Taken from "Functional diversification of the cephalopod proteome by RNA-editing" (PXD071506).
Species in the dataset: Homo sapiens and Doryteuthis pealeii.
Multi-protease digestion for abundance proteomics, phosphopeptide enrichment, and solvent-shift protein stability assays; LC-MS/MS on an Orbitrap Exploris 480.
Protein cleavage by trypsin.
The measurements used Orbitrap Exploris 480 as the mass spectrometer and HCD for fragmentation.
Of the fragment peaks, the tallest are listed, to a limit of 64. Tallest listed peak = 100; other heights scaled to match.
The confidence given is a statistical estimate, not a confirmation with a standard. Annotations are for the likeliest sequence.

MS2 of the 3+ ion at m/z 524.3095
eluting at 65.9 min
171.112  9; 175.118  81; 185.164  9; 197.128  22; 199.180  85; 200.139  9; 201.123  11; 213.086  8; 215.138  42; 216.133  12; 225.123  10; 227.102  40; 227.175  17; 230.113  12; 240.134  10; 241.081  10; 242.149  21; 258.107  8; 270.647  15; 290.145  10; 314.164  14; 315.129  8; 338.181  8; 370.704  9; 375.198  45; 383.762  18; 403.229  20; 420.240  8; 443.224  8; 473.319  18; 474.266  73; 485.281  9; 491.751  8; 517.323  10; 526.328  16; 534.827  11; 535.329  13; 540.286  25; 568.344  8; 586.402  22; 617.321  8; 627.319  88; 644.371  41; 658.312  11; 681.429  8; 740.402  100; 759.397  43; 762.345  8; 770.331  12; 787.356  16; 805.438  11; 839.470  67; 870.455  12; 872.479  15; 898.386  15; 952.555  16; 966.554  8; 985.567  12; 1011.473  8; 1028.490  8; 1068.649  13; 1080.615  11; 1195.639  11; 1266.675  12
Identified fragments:
  175.118 y1 +R
  375.198 y3 +AE
  474.266 y4 +V
  644.371 y6 +GI
  759.397 y7 +D
  872.479 y8 +I
  985.567 y9 +L
  225.123 b2-H2O
  568.344 b5-H2O
  681.429 b6-H2O
  966.554 b9-H2O
  215.138 a2
Peptide: ELSKKLIDGIVAER - 99%
PTMs: none
Chemical formula: C69H123N19O22
Mass error: -1.5 ppm
Bonds covered: 7 of 13
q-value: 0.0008
Residues the ladder does not order: E1-K5, G9-I10, A12-E13